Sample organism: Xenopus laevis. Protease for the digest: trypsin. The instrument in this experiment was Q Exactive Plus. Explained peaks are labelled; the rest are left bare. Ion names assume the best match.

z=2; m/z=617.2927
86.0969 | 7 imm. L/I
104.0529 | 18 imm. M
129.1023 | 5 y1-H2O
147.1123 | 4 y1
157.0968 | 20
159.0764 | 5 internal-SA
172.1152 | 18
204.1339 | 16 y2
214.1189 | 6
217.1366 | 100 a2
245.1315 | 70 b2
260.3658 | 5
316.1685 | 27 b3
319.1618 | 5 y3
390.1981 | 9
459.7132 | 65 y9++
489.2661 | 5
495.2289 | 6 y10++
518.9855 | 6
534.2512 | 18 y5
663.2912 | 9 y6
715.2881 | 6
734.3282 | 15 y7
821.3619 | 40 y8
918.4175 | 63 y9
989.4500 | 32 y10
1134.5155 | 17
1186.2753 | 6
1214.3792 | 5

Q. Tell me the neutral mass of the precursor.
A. 1232.571 Da. Working: subtract the proton mass 1.00728 from the m/z, then multiply by 2.

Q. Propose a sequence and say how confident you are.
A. MLAPSAETNDGK
Estimated confidence: very strong, 99%
Other candidates: none

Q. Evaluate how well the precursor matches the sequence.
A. Compared with the calculated m/z (617.2926), the error amounts to +0.1 ppm.

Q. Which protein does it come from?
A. protein-arginine deiminase (padi2.S, Q7ZWR3), residues 83 to 94 (shared; other genes: 1).

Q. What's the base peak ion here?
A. It is a2 at m/z 217.1366: the first 2 residues (ML), charge 1+, minus CO.